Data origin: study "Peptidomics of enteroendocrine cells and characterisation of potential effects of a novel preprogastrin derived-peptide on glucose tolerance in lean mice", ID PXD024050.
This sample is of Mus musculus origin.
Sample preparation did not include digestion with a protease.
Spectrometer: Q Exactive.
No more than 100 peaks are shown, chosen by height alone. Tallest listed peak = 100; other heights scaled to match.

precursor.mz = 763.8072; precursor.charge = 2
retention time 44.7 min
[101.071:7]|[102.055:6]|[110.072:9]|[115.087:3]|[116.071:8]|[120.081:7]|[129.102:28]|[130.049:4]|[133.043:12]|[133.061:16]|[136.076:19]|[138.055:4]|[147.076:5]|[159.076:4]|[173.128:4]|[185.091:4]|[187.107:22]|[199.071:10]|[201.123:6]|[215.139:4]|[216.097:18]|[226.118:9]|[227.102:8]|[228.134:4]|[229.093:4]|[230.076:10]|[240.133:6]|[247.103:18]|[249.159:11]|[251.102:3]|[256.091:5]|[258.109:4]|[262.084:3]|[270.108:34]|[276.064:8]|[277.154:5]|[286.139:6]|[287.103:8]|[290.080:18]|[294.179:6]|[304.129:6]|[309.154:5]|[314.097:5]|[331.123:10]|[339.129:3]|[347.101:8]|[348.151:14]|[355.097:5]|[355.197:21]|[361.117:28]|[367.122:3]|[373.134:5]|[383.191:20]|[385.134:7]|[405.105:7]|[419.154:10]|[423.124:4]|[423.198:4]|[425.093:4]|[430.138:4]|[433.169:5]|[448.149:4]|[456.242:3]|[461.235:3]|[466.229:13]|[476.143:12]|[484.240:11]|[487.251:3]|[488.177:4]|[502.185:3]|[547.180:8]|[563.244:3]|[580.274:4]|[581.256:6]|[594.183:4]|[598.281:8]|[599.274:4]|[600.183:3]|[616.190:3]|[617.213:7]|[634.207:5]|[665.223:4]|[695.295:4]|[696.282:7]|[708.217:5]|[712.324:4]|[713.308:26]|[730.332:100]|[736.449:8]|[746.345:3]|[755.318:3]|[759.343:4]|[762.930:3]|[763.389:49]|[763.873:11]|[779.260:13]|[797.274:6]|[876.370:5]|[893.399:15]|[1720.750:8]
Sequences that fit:
- ADC(+57.02)EASYPGDITNN (prob. 0.99)
Chemical formula: C61H91N17O27S; Calculated monoisotopic mass: 1525.5991 Da; Explained intensity: 47%; Bond coverage: 9 of 13; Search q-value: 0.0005; Protein: Anionic trypsin-2 (Prss2, P07146); Location: 169-182; Taxon: Mus musculus; Observed mass: 1525.600 Da; Residues whose order the peaks leave open: A1-C3, P8-D10
Fragment assignments: 133.061: y1, 247.103: y2, 348.151: y3, 461.235: y4, 730.332: y7, 893.399: y8, 347.101: b3, 476.143: b4, 547.180: b5, 634.207: b6, 797.274: b7, 229.093: y2-H2O, 230.076: y2-NH3, 331.123: y3-NH3, 712.324: y7-H2O, 713.308: y7-NH3, 876.370: y8-NH3, 779.260: b7-H2O, 159.076: a2, 448.149: a4, 270.108: int PGD, 286.139: int GDI, 361.117: int C(+57.02)EA, 383.191: int PGDI, 405.105: int DC(+57.02)E, 433.169: int YPGD, 484.240: int PGDIT, 598.281: int PGDITN, 102.055: immonium E, 133.043: immonium C(cam), 136.076: immonium Y